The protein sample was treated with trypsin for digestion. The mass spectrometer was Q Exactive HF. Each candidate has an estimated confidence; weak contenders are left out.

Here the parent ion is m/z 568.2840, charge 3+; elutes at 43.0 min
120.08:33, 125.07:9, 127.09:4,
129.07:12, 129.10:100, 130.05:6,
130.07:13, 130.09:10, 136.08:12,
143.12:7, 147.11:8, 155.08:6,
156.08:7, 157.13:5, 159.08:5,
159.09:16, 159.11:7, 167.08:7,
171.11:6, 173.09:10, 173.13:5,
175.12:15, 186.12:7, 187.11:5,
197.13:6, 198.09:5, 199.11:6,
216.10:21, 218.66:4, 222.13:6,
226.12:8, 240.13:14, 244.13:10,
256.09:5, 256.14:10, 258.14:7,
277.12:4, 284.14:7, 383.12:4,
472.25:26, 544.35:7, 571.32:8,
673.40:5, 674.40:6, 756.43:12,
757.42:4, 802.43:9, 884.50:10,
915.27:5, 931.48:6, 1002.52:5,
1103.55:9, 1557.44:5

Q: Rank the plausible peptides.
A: TNTPWTAEEEQRLK
Probability correct: 99%

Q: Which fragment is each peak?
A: 147.11 y1 | 544.35 y4 | 673.40 y5 | 802.43 y6 | 931.48 y7 | 1002.52 y8 | 1103.55 y9 | 216.10 b2 | 129.10 y1-H2O | 130.09 y1-NH3 | 198.09 b2-H2O | 159.09 imm W

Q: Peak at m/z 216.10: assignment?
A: m/z 216.10 is b2: the first 2 residues (TN), charge 1+.

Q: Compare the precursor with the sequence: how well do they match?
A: Error -1.2 ppm vs. calculated m/z 568.2847.